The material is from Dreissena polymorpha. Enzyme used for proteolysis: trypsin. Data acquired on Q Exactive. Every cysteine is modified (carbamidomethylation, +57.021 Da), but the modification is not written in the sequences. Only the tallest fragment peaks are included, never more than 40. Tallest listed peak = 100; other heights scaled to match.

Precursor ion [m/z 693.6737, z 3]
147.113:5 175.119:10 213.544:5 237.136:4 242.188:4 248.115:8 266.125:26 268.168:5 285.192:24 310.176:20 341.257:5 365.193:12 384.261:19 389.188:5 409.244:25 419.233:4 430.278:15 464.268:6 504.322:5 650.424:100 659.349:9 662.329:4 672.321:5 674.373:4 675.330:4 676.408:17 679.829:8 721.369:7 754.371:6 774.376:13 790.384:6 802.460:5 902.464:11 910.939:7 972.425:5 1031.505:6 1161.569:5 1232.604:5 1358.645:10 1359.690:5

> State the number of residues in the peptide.
Its length is 19 residues.

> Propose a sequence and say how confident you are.
GAHVVQEPTEEKDNDGVVR
How sure: very strong

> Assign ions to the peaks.
266.125: b3+, 430.278: y4+, 774.376: y7+, 365.193: b4+, 902.464: y8+, 175.119: y1+, 1358.645: y12+, 659.349: y6+, 248.115: b3-H2O+, 679.829: y12++, 721.369: b7+, 1031.505: y9+, 464.268: b5+